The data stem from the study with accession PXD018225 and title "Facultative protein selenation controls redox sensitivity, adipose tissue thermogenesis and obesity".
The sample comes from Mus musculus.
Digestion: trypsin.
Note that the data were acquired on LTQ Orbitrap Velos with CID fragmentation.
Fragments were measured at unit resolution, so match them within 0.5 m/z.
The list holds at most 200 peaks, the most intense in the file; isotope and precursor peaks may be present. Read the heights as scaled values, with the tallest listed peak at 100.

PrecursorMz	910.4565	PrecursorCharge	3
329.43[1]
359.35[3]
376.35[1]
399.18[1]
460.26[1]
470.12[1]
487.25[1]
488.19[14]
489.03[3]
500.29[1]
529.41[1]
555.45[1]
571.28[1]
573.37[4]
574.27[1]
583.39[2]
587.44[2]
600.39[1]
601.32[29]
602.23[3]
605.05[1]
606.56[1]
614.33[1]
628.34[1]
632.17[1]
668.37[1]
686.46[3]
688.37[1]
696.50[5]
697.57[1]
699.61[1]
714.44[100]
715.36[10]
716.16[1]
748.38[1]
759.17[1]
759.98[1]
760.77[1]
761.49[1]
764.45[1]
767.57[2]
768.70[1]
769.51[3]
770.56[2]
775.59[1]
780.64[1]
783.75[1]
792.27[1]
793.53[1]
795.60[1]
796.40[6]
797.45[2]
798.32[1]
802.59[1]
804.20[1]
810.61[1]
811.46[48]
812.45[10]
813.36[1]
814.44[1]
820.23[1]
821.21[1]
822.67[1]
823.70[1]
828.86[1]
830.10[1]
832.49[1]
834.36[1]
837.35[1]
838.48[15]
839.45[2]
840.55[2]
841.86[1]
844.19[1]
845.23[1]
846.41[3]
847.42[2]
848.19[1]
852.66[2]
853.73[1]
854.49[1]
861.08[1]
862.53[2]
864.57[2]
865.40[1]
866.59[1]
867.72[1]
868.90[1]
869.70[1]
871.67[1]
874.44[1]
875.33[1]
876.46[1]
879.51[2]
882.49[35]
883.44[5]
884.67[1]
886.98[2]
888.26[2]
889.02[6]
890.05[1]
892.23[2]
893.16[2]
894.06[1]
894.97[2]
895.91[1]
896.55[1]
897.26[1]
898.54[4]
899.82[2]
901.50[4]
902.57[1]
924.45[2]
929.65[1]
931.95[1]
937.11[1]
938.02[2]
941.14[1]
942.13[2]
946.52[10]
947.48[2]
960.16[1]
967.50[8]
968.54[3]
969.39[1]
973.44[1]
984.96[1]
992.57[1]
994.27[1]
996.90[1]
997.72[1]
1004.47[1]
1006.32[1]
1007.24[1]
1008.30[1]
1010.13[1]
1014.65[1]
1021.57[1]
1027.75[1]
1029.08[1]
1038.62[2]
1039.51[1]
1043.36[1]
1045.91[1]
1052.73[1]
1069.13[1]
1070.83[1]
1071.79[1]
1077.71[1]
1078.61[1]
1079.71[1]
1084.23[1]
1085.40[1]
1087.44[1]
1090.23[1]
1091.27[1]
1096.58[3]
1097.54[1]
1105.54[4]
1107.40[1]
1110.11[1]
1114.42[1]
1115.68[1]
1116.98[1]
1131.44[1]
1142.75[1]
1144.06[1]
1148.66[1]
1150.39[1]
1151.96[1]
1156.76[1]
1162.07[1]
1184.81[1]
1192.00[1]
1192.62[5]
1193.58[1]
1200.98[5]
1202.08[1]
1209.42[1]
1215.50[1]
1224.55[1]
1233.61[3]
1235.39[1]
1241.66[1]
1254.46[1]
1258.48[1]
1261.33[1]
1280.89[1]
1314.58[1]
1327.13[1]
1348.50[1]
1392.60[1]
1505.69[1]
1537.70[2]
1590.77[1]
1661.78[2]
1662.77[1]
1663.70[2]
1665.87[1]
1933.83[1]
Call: [+229.1629]-EPDAPVPGLSPSEWNQPAQGNPGR
Probability correct: 90%
Monoisotopic mass: 2728.3408 Da; Error: +2.5 ppm; Source protein: Latent-transforming growth factor beta-binding protein 2 (Ltbp2, E9QNQ3); Residues: 74-97; Species: Mus musculus; Stretches of unproven order: P2-V6, P7-L9, P11-W14, N15-Q16, P17-N21, P22-R24
Ions assigned: b1 at 359.35, y14^2 at 769.51, y8 at 796.40, y8 M+1 at 797.45, b6 at 838.48, b6 M+1 at 839.45, b14^2 at 846.41, y17-H2O^2 at 889.02, y18^2 at 946.52, b16^2 at 967.50, y10 at 1038.62, y10 M+1 at 1039.51, b9 at 1105.54, b10 at 1192.62, b10 M+1 at 1193.58, b21^2 at 1200.98, y14 at 1537.70